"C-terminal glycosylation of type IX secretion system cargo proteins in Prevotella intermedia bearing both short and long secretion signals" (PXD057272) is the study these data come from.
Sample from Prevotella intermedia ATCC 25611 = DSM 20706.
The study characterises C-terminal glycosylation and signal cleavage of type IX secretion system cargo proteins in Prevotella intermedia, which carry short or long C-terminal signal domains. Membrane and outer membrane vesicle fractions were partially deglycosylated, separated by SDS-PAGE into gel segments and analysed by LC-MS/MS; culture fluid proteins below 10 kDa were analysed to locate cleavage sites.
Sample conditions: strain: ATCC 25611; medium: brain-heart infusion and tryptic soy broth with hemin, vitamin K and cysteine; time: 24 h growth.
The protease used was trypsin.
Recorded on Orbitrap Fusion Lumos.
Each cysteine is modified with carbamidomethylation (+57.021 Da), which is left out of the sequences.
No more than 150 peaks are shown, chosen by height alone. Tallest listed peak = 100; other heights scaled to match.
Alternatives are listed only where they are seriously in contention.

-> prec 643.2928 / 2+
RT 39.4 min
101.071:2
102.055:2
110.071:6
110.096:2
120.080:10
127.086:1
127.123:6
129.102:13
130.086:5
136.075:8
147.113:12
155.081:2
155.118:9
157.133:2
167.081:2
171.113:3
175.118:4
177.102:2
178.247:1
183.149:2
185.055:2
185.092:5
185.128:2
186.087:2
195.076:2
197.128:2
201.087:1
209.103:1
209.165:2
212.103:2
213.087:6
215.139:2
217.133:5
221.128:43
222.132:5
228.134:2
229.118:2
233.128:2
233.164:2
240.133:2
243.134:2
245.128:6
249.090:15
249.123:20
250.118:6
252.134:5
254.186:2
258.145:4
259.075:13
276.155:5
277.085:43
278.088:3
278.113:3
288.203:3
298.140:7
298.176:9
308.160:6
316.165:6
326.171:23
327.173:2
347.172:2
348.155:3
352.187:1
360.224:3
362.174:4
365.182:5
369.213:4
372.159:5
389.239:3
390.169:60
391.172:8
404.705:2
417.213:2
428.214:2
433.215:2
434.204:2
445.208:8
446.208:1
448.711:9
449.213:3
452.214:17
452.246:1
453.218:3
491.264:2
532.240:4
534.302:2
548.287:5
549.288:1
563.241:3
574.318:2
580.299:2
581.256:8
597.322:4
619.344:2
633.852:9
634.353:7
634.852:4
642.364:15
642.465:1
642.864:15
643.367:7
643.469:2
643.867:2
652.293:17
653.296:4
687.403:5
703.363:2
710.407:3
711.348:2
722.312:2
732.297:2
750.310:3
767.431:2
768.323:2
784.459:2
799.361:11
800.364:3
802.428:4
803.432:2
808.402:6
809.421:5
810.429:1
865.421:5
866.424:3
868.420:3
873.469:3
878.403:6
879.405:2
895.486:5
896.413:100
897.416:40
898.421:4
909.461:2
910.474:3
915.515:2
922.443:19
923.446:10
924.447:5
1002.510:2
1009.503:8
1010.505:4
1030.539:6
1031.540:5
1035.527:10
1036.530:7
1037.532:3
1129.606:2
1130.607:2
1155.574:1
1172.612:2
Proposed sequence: M[+15.9949]EIPFAESW[+31.9898]K (prob. 0.90)
Modified residues: oxidation on M1 and dioxidation on W9; Chemical formula: C58H84N12O19S; Monoisotopic mass: 1284.5696 Da; Observed mass: 1284.571 Da; Order taken from the database: M1-E2
Peak labels: y7 = 896.41, b3 = 390.17, b2 = 277.09, y7 13C = 897.42, b3-64 = 326.17, y3 = 452.21, y5 = 652.29, a2 = 249.09, y1-18 = 129.10, b2-18 = 259.08, y1 = 147.11, y6 = 799.36, F immonium = 120.08, y7^2+ = 448.71, y8 = 1009.50, y4 = 581.26, b3 13C = 391.17, int(PFAE) = 445.21, int(PFA) = 316.17, b2-64 = 213.09, int(PF) = 245.13, y7-18 = 878.40, y1-17 = 130.09, b3-18 = 372.16, y2 = 365.18, int(PF-28) = 217.13, a3 = 362.17, y7 13C2 = 898.42, y5 13C = 653.30, int(PFAES) = 532.24, y8 13C = 1010.51, int(PFAESW[+31.9898]) = 750.31, y4-18 = 563.24, y2-17 = 348.16, y3 13C = 453.22, b2 13C = 278.09, y6 13C = 800.36, y7^2+ 13C = 449.21, b3-64 13C = 327.17, y7-18 13C = 879.41, E immonium = 102.06, int(EI) = 243.13, y3-18 = 434.20, int(EI-28) = 215.14, y2-18 = 347.17, int(AE) = 201.09, int(PFAE) 13C = 446.21